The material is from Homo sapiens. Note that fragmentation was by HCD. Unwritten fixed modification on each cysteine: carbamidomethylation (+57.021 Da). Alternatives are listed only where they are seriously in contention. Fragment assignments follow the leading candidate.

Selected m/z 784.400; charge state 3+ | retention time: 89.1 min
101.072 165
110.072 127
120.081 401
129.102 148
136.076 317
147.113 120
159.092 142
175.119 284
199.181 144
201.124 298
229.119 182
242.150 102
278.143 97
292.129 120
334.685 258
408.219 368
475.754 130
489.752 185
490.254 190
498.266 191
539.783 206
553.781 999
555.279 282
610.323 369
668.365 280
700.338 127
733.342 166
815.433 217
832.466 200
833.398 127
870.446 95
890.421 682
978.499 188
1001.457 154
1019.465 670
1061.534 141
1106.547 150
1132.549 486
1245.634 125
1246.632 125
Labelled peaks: Q immonium = 101.072, H immonium = 110.072, F immonium = 120.081, Y immonium = 136.076, y1 = 175.119, internal-QL = 242.150, b4^2+ = 278.143, internal-YQ = 292.129, b5^2+ = 334.685, b6^2+ = 408.219, b7^2+ = 489.752, b7^2+ isotope = 490.254, b8^2+ = 553.781, b4 = 555.279, b9^2+ = 610.323, b5 = 668.365, b6 = 815.433, y7 = 833.398, y8 = 890.421, b7 = 978.499, y9-18 = 1001.457, y9 = 1019.465, b8 = 1106.547, y10 = 1132.549, y11 = 1245.634, y11 isotope = 1246.632
Proposed sequence: RNFHIFYQLLEGGEEETLR, 99%
Modifications: none | Chemical formula: C106H159N29O32 | Protein: Unconventional myosin-Ic (MYO1C, O00159) | Taxon: Homo sapiens | Precursor neutral mass: 2350.178 Da | Order not fixed by the main ion series: R1-H4, G13-L18